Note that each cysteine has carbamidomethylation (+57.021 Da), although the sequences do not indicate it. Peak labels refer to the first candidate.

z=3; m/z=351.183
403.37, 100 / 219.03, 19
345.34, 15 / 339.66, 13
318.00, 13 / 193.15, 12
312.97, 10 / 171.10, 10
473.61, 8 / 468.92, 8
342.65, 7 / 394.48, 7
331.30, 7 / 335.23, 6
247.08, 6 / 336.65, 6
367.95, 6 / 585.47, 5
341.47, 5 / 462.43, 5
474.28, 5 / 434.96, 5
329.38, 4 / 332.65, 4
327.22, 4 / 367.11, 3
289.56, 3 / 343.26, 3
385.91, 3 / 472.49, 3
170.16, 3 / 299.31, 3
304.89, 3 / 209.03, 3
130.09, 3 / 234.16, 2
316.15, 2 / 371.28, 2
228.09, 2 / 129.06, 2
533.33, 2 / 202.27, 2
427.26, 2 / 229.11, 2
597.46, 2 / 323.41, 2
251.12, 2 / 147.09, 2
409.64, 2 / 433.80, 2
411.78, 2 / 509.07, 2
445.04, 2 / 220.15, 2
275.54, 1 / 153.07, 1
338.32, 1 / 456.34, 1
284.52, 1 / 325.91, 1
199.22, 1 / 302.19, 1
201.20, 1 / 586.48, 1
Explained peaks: [(234.16, "y2+ +SK"), (371.28, "y3+ +H"), (403.37, "y7++"), (312.97, "y8+++ +M"), (247.08, "b2+ +DM"), (318.00, "b3+ +A"), (219.03, "a2+ or b4-H2O++"), (345.34, "prec-H2O+++")]
ID: DMAHLLHSK 0.99
Modified residues: none
Chemical formula: C45H74N14O13S
Calculated mass: 1050.5280 Da
Explained intensity: 46%
Bond coverage: 5 of 8
Species: Trypanosoma brucei

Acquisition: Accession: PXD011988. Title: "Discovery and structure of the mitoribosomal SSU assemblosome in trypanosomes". Species sampled: Trypanosoma brucei brucei TREU927. Sample conditions: strain: TREU927; material: affinity-purified mitoribosomal small subunit assembly intermediate. Cleavage enzyme: trypsin. What were the spectra measured on? LTQ Orbitrap Elite. Fragment m/z values are accurate only to about 0.5.